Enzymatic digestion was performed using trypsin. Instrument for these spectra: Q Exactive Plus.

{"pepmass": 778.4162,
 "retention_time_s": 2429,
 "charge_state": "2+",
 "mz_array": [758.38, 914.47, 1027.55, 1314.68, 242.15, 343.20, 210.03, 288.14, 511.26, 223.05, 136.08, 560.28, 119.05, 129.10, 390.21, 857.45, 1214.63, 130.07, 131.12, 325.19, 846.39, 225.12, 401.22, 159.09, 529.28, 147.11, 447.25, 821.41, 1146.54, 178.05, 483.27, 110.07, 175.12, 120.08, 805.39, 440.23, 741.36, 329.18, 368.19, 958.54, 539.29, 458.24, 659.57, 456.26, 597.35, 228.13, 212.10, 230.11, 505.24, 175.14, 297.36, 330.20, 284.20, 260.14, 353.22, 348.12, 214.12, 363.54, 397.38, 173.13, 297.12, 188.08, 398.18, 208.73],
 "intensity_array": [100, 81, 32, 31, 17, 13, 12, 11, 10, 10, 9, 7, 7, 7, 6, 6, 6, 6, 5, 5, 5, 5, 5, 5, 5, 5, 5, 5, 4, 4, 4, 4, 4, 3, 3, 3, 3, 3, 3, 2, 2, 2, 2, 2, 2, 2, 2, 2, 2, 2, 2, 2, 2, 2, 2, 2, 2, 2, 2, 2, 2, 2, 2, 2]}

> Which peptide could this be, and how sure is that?
1) LQTWIGVPGVDQSR | high

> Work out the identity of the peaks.
immonium W (159.09); y1 (175.12); QT-18 internal (212.10); b2-17 (225.12); QT internal (230.11); b2 (242.15); TW-28 internal (260.14); TW internal (288.14); b3-18 (325.19); b3 (343.20); VPGV internal (353.22); y3 (390.21); TWI internal (401.22); WIGV internal (456.26); TWIG internal (458.24); y4 (505.24); b4-18 (511.26); b4 (529.28); y7-17 (741.36); y7 (758.38); y8 (857.45); y9 (914.47); y10 (1027.55); y12 (1314.68)

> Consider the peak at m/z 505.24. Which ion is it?
That's y4 at m/z 505.24, in other words the last 4 residues (DQSR), charge 1+.

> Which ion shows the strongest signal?
m/z 758.38 is identified as y7, representing the last 7 residues (PGVDQSR), charge 1+.

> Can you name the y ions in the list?
y1, y3, y4, y7, y8, y9, y10 and y12.

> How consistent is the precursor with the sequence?
From the calculated m/z, 778.4150, an error of +1.5 ppm follows.